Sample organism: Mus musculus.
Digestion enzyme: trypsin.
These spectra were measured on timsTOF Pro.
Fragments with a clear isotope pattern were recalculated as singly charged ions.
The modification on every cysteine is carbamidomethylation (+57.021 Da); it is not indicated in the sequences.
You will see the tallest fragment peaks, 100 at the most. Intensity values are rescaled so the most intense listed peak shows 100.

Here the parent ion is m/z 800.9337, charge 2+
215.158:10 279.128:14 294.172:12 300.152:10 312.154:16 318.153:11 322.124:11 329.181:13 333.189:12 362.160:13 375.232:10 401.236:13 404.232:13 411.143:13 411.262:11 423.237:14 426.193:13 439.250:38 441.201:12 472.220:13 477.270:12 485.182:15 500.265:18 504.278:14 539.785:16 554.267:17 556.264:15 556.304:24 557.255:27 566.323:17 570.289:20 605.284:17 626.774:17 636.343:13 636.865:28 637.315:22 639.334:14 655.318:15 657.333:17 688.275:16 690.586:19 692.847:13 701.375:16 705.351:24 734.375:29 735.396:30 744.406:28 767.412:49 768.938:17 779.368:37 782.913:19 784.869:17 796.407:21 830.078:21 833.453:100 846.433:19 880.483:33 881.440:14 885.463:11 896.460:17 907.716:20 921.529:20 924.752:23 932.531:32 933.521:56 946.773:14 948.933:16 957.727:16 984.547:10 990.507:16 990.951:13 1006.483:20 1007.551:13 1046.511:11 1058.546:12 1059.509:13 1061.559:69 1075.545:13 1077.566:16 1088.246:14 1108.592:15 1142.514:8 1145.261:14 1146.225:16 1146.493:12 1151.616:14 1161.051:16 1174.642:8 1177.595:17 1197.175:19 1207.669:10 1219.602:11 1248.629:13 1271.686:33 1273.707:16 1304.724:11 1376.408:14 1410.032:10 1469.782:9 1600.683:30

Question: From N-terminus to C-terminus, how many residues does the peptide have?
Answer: Residues: 14.

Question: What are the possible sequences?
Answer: ISEPIEVVIMDISR
P(correct): 0.99

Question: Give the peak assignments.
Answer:
- 312.154: b3-H2O
- 375.232: y3
- 439.250: internal PIEV
- 636.343: y11^2+
- 734.375: y6
- 735.396: y13-H2O^2+
- 744.406: y13^2+
- 833.453: y7
- 932.531: y8
- 1061.559: y9
- 1174.642: y10
- 1271.686: y11
- 1469.782: y13-H2O

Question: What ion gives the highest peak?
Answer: It is y7 at m/z 833.453: the last 7 residues (VIMDISR), charge 1+.